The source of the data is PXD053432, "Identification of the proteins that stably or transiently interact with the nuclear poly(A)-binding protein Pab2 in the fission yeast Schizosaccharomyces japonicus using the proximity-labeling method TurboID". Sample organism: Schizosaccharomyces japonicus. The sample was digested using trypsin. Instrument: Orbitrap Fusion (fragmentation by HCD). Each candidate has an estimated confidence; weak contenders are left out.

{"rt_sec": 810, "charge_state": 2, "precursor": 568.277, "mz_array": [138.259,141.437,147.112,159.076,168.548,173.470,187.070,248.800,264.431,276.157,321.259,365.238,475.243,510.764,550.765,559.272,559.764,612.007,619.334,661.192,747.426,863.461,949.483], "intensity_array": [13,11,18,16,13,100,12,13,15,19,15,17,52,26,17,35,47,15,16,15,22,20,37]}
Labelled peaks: 475.243 = y8²⁺; 559.764 = parent-NH3²⁺; 949.483 = y8; 559.272 = parent-H2O²⁺; 510.764 = y9²⁺; 747.426 = y6; 276.157 = y2; 147.112 = y1; 619.334 = y5; 159.076 = a2; 187.070 = b2
Putative IDs:
* DASDKETIEK (99%)
Mods: none
Elemental formula: C46H78N12O21
Intensity explained: 53%
Bond coverage: 6 of 9
Specificity: one end was not made by the enzyme
Order not shown by the fragments: S3-D4, E6-I8